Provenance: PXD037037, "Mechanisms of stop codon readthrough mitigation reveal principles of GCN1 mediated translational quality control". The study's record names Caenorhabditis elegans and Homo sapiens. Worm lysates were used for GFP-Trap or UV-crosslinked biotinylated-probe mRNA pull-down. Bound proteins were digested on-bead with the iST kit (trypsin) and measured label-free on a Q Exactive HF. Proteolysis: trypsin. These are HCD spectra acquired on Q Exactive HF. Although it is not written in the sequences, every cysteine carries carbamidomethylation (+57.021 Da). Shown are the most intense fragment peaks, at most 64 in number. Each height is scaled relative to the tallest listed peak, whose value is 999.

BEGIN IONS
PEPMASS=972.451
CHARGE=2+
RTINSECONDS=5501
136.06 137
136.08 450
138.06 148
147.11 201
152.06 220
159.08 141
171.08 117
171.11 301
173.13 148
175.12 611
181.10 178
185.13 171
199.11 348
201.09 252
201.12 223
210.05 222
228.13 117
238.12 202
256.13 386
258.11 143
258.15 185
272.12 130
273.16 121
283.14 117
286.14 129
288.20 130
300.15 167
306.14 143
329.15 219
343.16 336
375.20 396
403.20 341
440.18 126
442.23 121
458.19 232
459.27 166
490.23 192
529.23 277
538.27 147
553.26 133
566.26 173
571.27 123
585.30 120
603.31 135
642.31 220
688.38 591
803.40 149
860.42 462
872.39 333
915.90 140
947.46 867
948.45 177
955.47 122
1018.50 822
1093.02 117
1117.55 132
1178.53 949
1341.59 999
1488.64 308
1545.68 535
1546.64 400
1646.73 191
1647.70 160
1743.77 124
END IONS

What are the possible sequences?
ISPTGFYCASGDTQGNIR, very high

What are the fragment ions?
1341.59: y12+; 1178.53: y11+; 947.46: y9+; 1018.50: y10+; 175.12: y1+; 688.38: y6+; 1545.68: y14+; 860.42: y8+; 136.08: imm. Y; 256.13: internal-PTG; 199.11: internal-PT; 403.20: internal-PTGF; 343.16: internal-SPTG; 872.39: y16++; 1488.64: y13+; 171.11: internal-PT-CO; 201.12: b2+; 238.12: internal-PTG-H2O; 1646.73: y15+; 181.10: internal-PT-H2O; 566.26: internal-PTGFY; 459.27: y4+; 803.40: y7+; 173.13: a2+; 306.14: internal-TGF; 159.08: internal-TG; 915.90: y17++; 603.31: b6+; 288.20: y2+; 286.14: internal-SPT; 1743.77: y16+; 585.30: b6-H2O+; 228.13: internal-NI